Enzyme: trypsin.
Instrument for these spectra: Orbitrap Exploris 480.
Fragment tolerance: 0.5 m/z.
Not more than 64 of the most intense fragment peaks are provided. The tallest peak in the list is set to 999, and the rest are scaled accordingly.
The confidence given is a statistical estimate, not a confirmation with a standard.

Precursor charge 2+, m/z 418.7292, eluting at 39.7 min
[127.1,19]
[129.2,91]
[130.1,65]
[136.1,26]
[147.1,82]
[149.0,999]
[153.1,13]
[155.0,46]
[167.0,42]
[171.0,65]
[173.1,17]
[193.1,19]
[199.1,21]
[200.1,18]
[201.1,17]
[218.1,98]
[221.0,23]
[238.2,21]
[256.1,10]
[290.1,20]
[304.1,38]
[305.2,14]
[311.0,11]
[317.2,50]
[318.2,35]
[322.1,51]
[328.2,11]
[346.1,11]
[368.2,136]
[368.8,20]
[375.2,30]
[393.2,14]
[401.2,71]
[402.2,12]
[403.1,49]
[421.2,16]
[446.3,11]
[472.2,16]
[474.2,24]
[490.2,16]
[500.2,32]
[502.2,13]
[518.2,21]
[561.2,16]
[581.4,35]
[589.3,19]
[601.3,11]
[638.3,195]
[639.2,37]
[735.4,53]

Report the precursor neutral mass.
The m/z less the proton mass (1.00728), all multiplied by 2, is 835.444 Da.

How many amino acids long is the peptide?
Peptide length = 8 residues.

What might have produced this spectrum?
TPGYTVAK
Assignment confidence: 0.99

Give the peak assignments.
y6 638.3
y7^2+ 368.2
y2 218.1
y1-18 129.2
y1 147.1
a2 171.0
y7 735.4
y3 317.2
y6 M+1 639.2
y5 581.4
imm(Y) 136.1
b2 199.1
b3-18 238.2

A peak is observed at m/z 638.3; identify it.
At m/z 638.3: y6, corresponding to the last 6 residues (GYTVAK), charge 1+.

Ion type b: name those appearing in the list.
b2.

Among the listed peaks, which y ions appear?
y1, y2, y3, y5, y6 and y7.

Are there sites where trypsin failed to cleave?
Missed sites: 0.